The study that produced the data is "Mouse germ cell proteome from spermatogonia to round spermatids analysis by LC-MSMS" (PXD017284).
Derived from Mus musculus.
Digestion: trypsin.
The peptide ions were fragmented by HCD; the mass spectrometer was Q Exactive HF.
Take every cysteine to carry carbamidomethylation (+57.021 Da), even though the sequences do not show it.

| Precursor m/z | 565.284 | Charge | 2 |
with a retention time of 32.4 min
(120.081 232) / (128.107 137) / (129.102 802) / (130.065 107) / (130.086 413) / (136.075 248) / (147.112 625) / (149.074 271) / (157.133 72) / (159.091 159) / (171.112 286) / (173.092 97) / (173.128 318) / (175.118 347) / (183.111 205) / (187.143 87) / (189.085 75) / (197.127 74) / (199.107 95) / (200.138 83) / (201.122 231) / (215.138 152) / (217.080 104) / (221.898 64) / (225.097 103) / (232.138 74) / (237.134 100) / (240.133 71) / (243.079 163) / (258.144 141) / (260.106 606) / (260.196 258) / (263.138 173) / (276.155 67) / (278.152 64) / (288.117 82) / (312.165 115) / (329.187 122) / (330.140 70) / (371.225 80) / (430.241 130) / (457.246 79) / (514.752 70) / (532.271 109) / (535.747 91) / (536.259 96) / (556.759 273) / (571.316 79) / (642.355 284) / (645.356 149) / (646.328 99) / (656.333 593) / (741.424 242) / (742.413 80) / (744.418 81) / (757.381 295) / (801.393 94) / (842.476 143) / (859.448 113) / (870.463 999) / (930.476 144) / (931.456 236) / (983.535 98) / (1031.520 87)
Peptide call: MQITPETPGR
Posterior probability: 0.99
Chemical formula: C47H80N14O16S; Calculated mass: 1128.5597 Da; Intensity explained: 28%; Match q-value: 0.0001; Source protein: Protein aurora borealis (Bora, Q8BS90); Protein positions: 9-18; Taxon: Mus musculus; Measured neutral mass: 1128.553 Da
Assignments:
(120.081 232) "unassigned" / (128.107 137) "unassigned" / (129.102 802) "unassigned" / (130.065 107) "unassigned" / (130.086 413) "unassigned" / (136.075 248) "unassigned" / (147.112 625) "unassigned" / (149.074 271) "unassigned" / (157.133 72) "unassigned" / (159.091 159) "unassigned" / (171.112 286) "unassigned" / (173.092 97) "unassigned" / (173.128 318) "unassigned" / (175.118 347) "y1" / (183.111 205) "unassigned" / (187.143 87) "unassigned" / (189.085 75) "unassigned" / (197.127 74) "unassigned" / (199.107 95) "unassigned" / (200.138 83) "unassigned" / (201.122 231) "unassigned" / (215.138 152) "unassigned" / (217.080 104) "unassigned" / (221.898 64) "unassigned" / (225.097 103) "unassigned" / (232.138 74) "y2" / (237.134 100) "unassigned" / (240.133 71) "unassigned" / (243.079 163) "b2-NH3" / (258.144 141) "unassigned" / (260.106 606) "b2" / (260.196 258) "unassigned" / (263.138 173) "unassigned" / (276.155 67) "unassigned" / (278.152 64) "unassigned" / (288.117 82) "unassigned" / (312.165 115) "y3-NH3" / (329.187 122) "y3" / (330.140 70) "unassigned" / (371.225 80) "unassigned" / (430.241 130) "y4" / (457.246 79) "unassigned" / (514.752 70) "unassigned" / (532.271 109) "unassigned" / (535.747 91) "unassigned" / (536.259 96) "unassigned" / (556.759 273) "unassigned" / (571.316 79) "unassigned" / (642.355 284) "unassigned" / (645.356 149) "unassigned" / (646.328 99) "unassigned" / (656.333 593) "y6" / (741.424 242) "unassigned" / (742.413 80) "unassigned" / (744.418 81) "unassigned" / (757.381 295) "y7" / (801.393 94) "unassigned" / (842.476 143) "unassigned" / (859.448 113) "unassigned" / (870.463 999) "y8" / (930.476 144) "unassigned" / (931.456 236) "unassigned" / (983.535 98) "unassigned" / (1031.520 87) "unassigned"
Likely also present: VTADVINAAEK [z=2] - 147.112 (y1); 201.122 (b2); 276.155 (y2); 532.271 (y5); 645.356 (y6); 744.418 (y7); 859.448 (y8)